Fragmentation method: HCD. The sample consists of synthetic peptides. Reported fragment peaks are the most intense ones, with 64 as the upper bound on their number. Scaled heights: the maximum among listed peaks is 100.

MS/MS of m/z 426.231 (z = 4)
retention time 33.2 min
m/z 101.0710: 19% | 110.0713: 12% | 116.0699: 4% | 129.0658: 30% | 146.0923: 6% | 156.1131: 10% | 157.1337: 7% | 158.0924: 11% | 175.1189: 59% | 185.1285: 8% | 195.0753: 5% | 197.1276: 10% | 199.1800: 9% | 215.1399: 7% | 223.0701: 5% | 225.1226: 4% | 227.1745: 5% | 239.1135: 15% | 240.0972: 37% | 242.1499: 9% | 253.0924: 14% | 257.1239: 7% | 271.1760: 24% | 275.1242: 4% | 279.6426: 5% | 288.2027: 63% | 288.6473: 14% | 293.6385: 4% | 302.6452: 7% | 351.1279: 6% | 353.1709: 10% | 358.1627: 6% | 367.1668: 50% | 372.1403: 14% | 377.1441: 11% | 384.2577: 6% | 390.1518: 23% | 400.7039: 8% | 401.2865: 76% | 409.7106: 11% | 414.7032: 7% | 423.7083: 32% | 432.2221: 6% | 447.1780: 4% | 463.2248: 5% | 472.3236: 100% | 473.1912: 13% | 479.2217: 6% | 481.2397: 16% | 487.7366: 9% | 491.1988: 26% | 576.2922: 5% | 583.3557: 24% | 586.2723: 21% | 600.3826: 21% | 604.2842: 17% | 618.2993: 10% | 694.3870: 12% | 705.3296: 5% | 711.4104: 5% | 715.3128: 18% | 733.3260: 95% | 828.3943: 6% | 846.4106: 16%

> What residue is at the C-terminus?
Arginine, R.

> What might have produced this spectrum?
DHHTLEIQQQALLR
Confidence in the match: 99%

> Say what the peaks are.
  175.1189 y1
  288.2027 y2
  401.2865 y3
  472.3236 y4
  600.3826 y5
  253.0924 b2
  390.1518 b3
  491.1988 b4
  604.2842 b5
  302.6452 b5^2+
  733.3260 b6
  367.1668 b6^2+
  846.4106 b7
  423.7083 b7^2+
  487.7366 b8^2+
  158.0924 y1-17
  271.1760 y2-17
  384.2577 y3-17
  583.3557 y5-17
  711.4104 y6-17
  372.1403 b3-18
  473.1912 b4-18
  586.2723 b5-18
  293.6385 b5-18^2+
  715.3128 b6-18
  358.1627 b6-18^2+
  828.3943 b7-18
  414.7032 b7-18^2+
  479.2217 b8-17^2+
  576.2922 a5
  705.3296 a6
  157.1337 internal AL-28
  185.1285 internal AL
  197.1276 internal TL-18
  199.1800 internal LL-28
  215.1399 internal TL
  227.1745 internal LL
  239.1135 internal HT
  242.1499 internal IQ
  257.1239 internal QQ
  275.1242 internal HH
  481.2397 internal HTLE
  101.0710 imm. Q
  110.0713 imm. H